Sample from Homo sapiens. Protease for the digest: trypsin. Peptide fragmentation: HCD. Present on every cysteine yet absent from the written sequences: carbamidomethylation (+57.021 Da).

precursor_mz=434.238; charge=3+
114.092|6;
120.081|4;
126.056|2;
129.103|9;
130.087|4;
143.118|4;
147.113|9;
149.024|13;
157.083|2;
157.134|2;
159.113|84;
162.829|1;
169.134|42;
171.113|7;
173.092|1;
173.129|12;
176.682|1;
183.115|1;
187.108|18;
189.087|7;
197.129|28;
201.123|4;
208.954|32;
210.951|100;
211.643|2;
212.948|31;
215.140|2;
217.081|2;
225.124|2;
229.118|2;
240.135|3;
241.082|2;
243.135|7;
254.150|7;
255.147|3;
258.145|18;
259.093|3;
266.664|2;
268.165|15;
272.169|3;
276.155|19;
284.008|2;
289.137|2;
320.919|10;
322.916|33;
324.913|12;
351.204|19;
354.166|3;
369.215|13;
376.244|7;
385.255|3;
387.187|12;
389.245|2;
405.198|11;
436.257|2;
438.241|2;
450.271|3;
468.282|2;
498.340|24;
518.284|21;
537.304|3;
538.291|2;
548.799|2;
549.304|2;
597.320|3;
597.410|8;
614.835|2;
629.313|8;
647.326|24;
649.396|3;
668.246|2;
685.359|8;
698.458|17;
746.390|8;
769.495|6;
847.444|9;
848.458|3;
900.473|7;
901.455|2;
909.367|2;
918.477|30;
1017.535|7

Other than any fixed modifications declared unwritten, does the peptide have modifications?
Nope.

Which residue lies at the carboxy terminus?
It is lysine (K).

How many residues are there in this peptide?
12 residues in total.

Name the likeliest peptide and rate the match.
SVPVATVELEEK
Posterior probability: 0.99

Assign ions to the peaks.
147.113 y1, 276.155 y2, 405.198 y3, 518.284 y4, 647.326 y5, 746.390 y6, 847.444 y7, 918.477 y8, 187.108 b2, 129.103 y1-18, 130.087 y1-17, 258.145 y2-18, 387.187 y3-18, 629.313 y5-18, 900.473 y8-18, 901.455 y8-17, 548.799 y10-18^2, 436.257 b5-18, 537.304 b6-18, 159.113 a2, 268.165 internal PVA, 369.215 internal PVAT, 468.282 internal PVATV, 549.304 y10-18^2 13C

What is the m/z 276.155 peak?
The peak at m/z 276.155 is assigned to y2, which represents the last 2 residues (EK), charge 1+.

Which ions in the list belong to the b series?
b2.

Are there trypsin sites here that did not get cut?
Zero missed sites.